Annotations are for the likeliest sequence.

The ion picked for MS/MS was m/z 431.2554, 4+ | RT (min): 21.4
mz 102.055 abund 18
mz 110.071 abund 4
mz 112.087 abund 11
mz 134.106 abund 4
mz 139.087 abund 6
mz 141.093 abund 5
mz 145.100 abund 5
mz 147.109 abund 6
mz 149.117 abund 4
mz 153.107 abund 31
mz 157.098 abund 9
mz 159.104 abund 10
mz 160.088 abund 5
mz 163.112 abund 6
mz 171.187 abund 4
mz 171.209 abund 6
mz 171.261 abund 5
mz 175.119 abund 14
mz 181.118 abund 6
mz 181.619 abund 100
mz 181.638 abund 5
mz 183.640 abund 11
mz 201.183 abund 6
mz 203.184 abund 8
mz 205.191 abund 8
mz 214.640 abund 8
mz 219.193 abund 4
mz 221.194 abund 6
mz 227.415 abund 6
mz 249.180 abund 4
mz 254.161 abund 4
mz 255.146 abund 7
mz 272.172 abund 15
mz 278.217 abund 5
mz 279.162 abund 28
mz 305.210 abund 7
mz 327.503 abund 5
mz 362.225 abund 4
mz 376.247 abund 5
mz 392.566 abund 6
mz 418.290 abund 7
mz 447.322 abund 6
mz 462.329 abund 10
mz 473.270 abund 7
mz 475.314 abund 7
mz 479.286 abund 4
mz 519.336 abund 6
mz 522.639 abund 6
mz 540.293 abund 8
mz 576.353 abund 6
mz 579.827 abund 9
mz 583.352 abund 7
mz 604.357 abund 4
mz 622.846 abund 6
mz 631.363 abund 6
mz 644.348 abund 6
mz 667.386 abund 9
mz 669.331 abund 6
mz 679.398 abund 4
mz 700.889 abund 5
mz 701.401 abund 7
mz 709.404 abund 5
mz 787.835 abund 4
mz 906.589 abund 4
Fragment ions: 175.119 = y1, 272.172 = y2, 214.640 = y3^2, 279.162 = y4^2, 475.314 = b2, 604.357 = b3, 583.352 = b5^2, 254.161 = y2-18, 255.146 = y2-17, 540.293 = y4-17, 669.331 = y5-17, 447.322 = a2, 102.055 = E immonium, 112.087 = R-17 immonium, 305.210 = cleaved tag
Best hit: (itraq8)-GLEK(itraq8)EERPR - very strong
Modifications: an iTRAQ 8-plex tag on the N-terminus and an iTRAQ 8-plex tag on K4
Explained intensity: 27%
Measured neutral mass: 1720.992 Da
Residues whose order the peaks leave open: G1-L2, K4-E5

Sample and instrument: Taxonomy: Capra hircus. Sample details: strain: Anhui white goat; material: ovary; itraq mix: prepubertal and pubertal ovaries. Proteolytic enzyme: trypsin. Spectrometer: Q Exactive HF.